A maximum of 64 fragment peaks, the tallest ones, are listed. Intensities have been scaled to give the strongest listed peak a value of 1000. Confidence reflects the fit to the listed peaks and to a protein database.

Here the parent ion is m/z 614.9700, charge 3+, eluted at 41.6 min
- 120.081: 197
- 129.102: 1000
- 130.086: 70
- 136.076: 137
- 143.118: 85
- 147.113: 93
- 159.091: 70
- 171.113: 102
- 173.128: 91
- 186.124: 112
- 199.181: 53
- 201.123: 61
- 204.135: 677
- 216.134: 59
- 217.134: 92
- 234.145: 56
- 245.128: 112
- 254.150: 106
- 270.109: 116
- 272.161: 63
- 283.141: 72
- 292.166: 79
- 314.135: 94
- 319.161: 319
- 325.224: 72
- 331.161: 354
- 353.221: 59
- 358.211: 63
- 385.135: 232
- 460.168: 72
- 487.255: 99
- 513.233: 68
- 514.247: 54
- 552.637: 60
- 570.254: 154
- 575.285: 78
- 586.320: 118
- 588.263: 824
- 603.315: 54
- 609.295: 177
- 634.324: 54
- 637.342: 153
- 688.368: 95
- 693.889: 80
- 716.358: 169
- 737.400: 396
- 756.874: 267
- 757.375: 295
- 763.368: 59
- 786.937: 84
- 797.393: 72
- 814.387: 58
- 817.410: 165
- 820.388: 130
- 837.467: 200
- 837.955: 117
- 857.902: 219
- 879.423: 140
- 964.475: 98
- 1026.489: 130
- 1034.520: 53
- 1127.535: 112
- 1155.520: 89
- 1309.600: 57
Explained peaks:
- 129.10: y(1)-H2O
- 588.26: y(6)
- 204.14: y(2)
- 331.16: b(3)
- 319.16: y(3)
- 757.38: y(13)^2 13C
- 756.87: y(13)^2
- 385.14: internal PGDD
- 857.90: y(15)^2
- 120.08: imm F
- 609.30: precursor-NH3^3
- 716.36: y(7)
- 817.41: b(7)
- 570.25: y(6)-H2O
- 879.42: y(8)
- 136.08: imm Y
- 820.39: b(14)^2
- 1026.49: y(9)
- 270.11: internal PGD
- 186.12: y(2)-H2O
- 245.13: internal PF
- 1127.54: b(9)
- 487.26: internal PFLE
- 964.48: b(8)
- 688.37: b(6)
- 314.14: b(3)-NH3
- 147.11: y(1)
- 217.13: internal PF-CO
- 292.17: internal YK
- 575.29: b(5)
- 130.09: y(1)-NH3
- 358.21: internal PFL
- 216.13: b(2)
- 814.39: y(14)^2
- 634.32: internal PFLEF
Peptide call: KSDPFLEFYKPGDDGK (almost certain, 99%)
Calculated mass: 1841.8836 Da; Intensity explained: 73%; Backbone bonds with an ion: 12 of 15; Precursor neutral mass: 1841.888 Da; Residues whose order the peaks leave open: P4-F5, P11-D13

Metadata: The sample was taken from Homo sapiens. Fragmentation = HCD.